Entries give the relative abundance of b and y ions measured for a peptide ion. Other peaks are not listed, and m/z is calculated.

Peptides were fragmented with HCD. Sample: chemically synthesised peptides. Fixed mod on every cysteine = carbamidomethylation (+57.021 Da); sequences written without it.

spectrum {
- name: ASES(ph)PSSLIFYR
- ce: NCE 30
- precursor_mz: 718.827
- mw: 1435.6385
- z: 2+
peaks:
159.076/0.18 (b_2)
175.119/0.26 (y_1)
338.182/0.32 (y_2)
485.251/0.89 (y_3)
491.771/0.15 (y_8^2+)
598.335/0.56 (y_4)
683.308/0.08 (y_11^2+)
711.419/0.34 (y_5)
798.451/0.44 (y_6)
885.483/0.40 (y_7)
982.536/1.00 (y_8)
1149.534/0.10 (y_9)
}

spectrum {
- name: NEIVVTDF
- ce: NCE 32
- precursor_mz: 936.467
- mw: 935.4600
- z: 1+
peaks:
166.086/0.03 (y_1)
244.093/0.88 (b_2)
281.113/0.06 (y_2)
357.177/1.00 (b_3)
382.161/0.05 (y_3)
456.245/0.29 (b_4)
555.314/0.03 (b_5)
}

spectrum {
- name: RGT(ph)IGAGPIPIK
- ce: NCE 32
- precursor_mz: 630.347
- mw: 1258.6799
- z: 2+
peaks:
147.113/0.28 (y_1)
214.130/0.05 (b_2)
260.197/0.08 (y_2)
347.158/0.02 (b_7^2+)
357.250/1.00 (y_3)
395.144/0.07 (b_3)
395.684/0.06 (b_8^2+)
452.226/0.03 (b_9^2+)
500.752/0.02 (b_10^2+)
508.228/0.03 (b_4)
565.249/0.03 (b_5)
567.386/0.01 (y_5)
624.408/0.03 (y_6)
636.286/0.07 (b_6)
693.308/0.25 (b_7)
695.445/0.02 (y_7)
752.466/0.06 (y_8)
790.361/0.02 (b_8)
865.551/0.11 (y_9)
903.445/0.65 (b_9)
1113.582/0.06 (b_11)
}

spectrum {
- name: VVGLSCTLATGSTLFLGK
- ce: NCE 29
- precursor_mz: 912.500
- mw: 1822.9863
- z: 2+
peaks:
147.113/0.09 (y_1)
199.144/0.40 (b_2)
204.134/0.44 (y_2)
256.166/0.97 (b_3)
317.218/0.42 (y_3)
369.250/0.12 (b_4)
456.282/0.06 (b_5)
464.287/0.42 (y_4)
577.371/0.12 (y_5)
616.312/0.05 (b_6)
678.419/0.10 (y_6)
717.360/0.05 (b_7)
765.451/0.15 (y_7)
813.432/0.05 (y_16^2+)
822.472/0.53 (y_8)
830.444/0.07 (b_8)
862.966/0.04 (y_17^2+)
901.481/0.07 (b_9)
923.520/0.82 (y_9)
994.557/1.00 (y_10)
1107.641/0.43 (y_11)
1208.688/0.38 (y_12)
1247.630/0.04 (b_13)
1368.719/0.25 (y_13)
1455.751/0.55 (y_14)
1568.835/0.04 (y_15)
1625.857/0.16 (y_16)
}

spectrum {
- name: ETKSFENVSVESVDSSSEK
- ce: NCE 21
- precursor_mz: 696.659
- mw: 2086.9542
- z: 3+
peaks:
147.113/0.05 (y_1)
231.098/0.02 (b_2)
359.193/0.02 (b_3)
363.187/0.07 (y_3)
376.177/0.05 (y_7^2+)
418.693/0.10 (b_7^2+)
419.693/0.07 (y_8^2+)
450.219/0.10 (y_4)
468.227/0.29 (b_8^2+)
484.214/0.10 (y_9^2+)
511.743/0.27 (b_9^2+)
533.749/0.17 (y_10^2+)
537.251/0.17 (y_5)
561.277/0.07 (b_10^2+)
577.265/0.17 (y_11^2+)
593.293/0.02 (b_5)
625.799/0.27 (b_11^2+)
626.799/0.12 (y_12^2+)
652.278/0.78 (y_6)
669.315/0.20 (b_12^2+)
718.849/0.02 (b_13^2+)
722.336/0.10 (b_6)
751.347/0.41 (y_7)
776.362/0.07 (b_14^2+)
819.878/0.02 (b_15^2+)
836.378/0.22 (b_7)
838.379/0.83 (y_8)
935.447/0.22 (b_8)
967.421/1.00 (y_9)
1022.479/0.20 (b_9)
1066.490/0.34 (y_10)
1121.547/0.10 (b_10)
1153.522/0.39 (y_11)
1250.590/0.02 (b_11)
}

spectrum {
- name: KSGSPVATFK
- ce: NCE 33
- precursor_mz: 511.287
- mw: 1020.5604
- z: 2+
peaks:
147.113/0.26 (y_1)
216.134/0.06 (b_2)
294.181/0.23 (y_2)
331.697/0.03 (y_6^2+)
360.188/0.04 (b_4)
395.229/0.21 (y_3)
438.235/0.02 (b_9^2+)
457.241/0.01 (b_5)
466.266/0.24 (y_4)
556.309/0.07 (b_6)
627.346/0.11 (b_7)
662.387/0.37 (y_6)
728.394/0.12 (b_8)
749.419/0.08 (y_7)
806.441/0.36 (y_8)
875.462/0.21 (b_9)
893.473/1.00 (y_9)
}

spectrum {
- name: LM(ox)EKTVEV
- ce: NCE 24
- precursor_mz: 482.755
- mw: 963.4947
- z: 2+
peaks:
118.086/0.68 (y_1)
247.129/0.25 (y_2)
261.127/0.34 (b_2)
346.197/0.08 (y_3)
359.694/0.06 (b_6^2+)
390.169/0.09 (b_3)
424.215/0.91 (b_7^2+)
426.213/0.15 (y_7^2+)
447.245/0.02 (y_4)
518.264/0.06 (b_4)
575.340/0.09 (y_5)
619.312/0.13 (b_5)
704.383/0.81 (y_6)
718.380/0.64 (b_6)
847.423/1.00 (b_7)
851.418/0.36 (y_7)
}

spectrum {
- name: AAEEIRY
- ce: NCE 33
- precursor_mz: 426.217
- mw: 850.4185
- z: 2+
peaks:
143.081/0.43 (b_2)
182.081/0.31 (y_1)
272.124/0.03 (b_3)
338.182/0.32 (y_2)
401.167/0.01 (b_4)
451.266/0.62 (y_3)
580.309/0.62 (y_4)
709.352/1.00 (y_5)
780.389/0.32 (y_6)
}

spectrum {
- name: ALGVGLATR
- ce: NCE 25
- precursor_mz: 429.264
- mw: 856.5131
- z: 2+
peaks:
175.119/0.02 (y_1)
185.128/0.30 (b_2)
242.150/0.21 (b_3)
276.167/0.02 (y_2)
308.692/0.02 (y_6^2+)
341.218/0.05 (b_4)
347.204/0.07 (y_3)
393.745/0.04 (y_8^2+)
398.240/0.01 (b_5)
460.288/0.06 (y_4)
517.309/0.67 (y_5)
616.378/0.10 (y_6)
673.399/1.00 (y_7)
786.483/0.01 (y_8)
}